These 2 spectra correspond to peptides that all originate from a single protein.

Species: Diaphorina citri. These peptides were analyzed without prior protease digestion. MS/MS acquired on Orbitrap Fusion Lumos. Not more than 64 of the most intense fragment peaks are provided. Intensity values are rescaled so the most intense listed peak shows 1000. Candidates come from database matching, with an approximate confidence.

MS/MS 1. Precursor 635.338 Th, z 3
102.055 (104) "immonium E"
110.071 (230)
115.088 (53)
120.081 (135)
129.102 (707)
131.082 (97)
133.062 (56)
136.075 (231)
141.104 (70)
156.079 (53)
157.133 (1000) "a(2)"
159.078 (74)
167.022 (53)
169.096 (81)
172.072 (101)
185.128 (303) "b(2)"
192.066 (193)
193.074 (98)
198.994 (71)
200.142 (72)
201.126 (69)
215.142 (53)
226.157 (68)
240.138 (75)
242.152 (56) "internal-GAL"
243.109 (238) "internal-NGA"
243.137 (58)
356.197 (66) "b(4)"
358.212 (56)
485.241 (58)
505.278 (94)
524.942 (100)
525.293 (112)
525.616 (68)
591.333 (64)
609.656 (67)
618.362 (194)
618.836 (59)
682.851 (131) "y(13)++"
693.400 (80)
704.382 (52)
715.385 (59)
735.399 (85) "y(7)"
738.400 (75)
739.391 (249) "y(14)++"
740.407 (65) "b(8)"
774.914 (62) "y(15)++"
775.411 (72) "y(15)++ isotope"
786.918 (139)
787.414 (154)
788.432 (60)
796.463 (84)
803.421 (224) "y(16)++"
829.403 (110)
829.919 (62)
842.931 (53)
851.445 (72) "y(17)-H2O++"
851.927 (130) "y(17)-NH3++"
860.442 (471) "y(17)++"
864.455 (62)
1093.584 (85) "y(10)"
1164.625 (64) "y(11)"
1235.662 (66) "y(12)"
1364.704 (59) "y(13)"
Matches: {"AINGALEAATEKSKDLSSV": "almost certain"}

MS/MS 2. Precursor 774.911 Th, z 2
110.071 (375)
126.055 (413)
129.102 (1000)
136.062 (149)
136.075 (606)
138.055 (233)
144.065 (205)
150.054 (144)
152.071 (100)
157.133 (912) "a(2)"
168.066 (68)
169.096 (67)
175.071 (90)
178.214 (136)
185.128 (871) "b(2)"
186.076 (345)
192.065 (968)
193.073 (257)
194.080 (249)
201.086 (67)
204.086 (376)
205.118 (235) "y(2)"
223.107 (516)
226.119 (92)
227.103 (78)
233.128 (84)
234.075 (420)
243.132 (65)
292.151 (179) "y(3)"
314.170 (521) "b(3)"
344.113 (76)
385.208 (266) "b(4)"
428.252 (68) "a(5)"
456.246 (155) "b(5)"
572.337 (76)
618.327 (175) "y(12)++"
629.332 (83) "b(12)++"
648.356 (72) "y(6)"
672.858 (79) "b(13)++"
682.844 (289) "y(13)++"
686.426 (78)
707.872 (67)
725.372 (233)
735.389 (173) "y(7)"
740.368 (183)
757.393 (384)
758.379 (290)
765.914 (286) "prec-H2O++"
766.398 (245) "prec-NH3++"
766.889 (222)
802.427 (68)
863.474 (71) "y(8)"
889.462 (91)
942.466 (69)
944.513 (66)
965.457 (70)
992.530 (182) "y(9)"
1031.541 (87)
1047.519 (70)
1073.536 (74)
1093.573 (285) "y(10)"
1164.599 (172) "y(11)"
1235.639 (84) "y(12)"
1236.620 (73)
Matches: {"ALEAATEKSKDLSSV": "almost certain"}

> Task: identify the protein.
Pyrroline-5-carboxylate reductase (LOC103520577, A0A1S3DKT3).

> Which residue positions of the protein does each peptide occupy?
AINGALEAATEKSKDLSSV (81-99), ALEAATEKSKDLSSV (85-99).

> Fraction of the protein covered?
Coverage by residue: 19 of 99 (19%).